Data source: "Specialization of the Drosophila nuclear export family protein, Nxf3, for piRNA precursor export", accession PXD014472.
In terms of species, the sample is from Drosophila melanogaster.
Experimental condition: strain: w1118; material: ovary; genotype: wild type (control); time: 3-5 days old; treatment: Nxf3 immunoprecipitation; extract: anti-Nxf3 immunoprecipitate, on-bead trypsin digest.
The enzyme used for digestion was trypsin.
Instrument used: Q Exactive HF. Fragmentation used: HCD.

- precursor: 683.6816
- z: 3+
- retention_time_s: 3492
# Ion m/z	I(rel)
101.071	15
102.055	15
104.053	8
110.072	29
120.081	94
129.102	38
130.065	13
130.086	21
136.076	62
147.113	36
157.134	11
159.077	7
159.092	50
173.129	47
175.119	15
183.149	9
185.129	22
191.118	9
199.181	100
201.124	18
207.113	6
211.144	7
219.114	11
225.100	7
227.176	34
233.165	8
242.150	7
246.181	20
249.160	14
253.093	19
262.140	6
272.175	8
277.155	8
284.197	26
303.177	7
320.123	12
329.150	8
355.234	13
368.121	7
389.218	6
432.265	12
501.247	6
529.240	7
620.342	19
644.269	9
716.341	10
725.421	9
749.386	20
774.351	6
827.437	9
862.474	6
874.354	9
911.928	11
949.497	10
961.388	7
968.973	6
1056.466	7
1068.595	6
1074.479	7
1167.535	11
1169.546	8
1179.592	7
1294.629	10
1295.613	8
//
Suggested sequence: LLYLDHDTESLESTWVK [99%]
Modifications: none | Chemical formula: C93H141N21O31 | Mass error: +6.2 ppm | Cleavages seen: 11 of 16 | Taxon: Drosophila melanogaster | Precursor neutral mass: 2048.023 Da
Peak labels:
199.181  a2
136.076  imm(Y)
159.092  imm(W)
173.129  internal SL-CO
129.102  y1-H2O
147.113  y1
227.176  b2
110.072  imm(H)
130.086  y1-NH3
749.386  y6
246.181  y2
620.342  y5
253.093  internal DH
201.124  internal SL
102.055  imm(E)
249.160  internal LY-CO
432.265  y3
911.928  y15 2+
716.341  y12 2+
949.497  y8
1294.629  y11
277.155  internal LY
1169.546  b10-H2O
1179.592  y10
368.121  internal DHD
529.240  internal YLDH
225.100  internal DH-CO
862.474  y7